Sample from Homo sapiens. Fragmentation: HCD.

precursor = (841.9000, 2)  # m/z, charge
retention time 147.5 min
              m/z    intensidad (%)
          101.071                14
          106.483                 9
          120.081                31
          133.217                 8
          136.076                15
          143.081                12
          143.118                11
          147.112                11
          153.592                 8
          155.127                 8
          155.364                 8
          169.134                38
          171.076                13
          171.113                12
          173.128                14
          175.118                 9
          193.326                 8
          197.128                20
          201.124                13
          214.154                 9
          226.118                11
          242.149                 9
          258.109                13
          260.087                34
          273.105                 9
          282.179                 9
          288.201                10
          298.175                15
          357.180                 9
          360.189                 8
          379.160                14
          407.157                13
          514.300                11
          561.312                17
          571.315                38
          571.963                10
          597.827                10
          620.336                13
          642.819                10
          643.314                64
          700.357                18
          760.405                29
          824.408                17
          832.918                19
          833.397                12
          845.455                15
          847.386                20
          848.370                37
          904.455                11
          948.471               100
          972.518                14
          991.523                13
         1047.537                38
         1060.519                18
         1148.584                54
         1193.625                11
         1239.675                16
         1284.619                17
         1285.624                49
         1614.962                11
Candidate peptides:
1. SGDFQTVTFEGPEIR (confidence 99%)
PTMs: none
Molecular formula: C74H111N19O26
Mass error: -5.5 ppm
Explained intensity: 34%
Bond coverage: 10 of 14
Order not fixed by the main ion series: S1-D3, T8-F9, P12-E13
Annotation: Imm-Q at 101.07; Imm-F at 120.08; y1 at 175.12; b3 at 260.09; y2 at 288.20; a4 at 379.16; b4 at 407.16; y4 at 514.30; y5 at 571.32; y6 at 700.36; y8 at 948.47; y9 at 1047.54; y10 at 1148.58